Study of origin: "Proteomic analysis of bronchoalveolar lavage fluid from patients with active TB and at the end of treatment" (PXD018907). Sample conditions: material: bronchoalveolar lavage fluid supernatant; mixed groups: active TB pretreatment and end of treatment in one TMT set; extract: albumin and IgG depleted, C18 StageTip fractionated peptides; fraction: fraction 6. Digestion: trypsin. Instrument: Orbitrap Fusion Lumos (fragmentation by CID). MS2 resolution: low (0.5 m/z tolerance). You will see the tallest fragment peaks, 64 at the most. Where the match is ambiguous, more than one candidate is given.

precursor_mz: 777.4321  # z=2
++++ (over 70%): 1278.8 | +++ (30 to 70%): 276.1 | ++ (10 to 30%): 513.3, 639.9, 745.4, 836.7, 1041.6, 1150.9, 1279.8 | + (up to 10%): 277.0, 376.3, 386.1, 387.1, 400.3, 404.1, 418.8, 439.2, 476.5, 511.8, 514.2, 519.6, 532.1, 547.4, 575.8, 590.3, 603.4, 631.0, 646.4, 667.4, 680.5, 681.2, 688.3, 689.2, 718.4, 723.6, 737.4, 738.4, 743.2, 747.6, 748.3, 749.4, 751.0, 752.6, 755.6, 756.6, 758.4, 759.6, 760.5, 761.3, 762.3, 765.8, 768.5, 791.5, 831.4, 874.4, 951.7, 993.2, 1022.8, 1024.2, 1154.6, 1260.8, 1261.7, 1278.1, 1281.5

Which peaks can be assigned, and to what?
276.1 [y2 +PC[+57.0215]] | 404.1 [y3 +Q] | 532.1 [y4 +Q] | 603.4 [y5 +A] | 718.4 [y6 +D] | 831.4 [y7 +L] | 1041.6 [y9 +PL] | 1154.6 [y10 +L] | 400.3 [b2 +[+229.1629]-AV] | 513.3 [b3 +L] | 723.6 [b5 +PL] | 836.7 [b6 +L] | 951.7 [b7 +D] | 1022.8 [b8 +A] | 1150.9 [b9 +Q] | 1278.8 [b10 +Q] | 768.5 [p-H2O++] | 1279.8 [b10 isotope]

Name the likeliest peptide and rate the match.
[+229.1629]-AVLPLLDAQQPC[+57.0215]
Confidence: 0.99
Other candidates: none found

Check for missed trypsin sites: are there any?
None.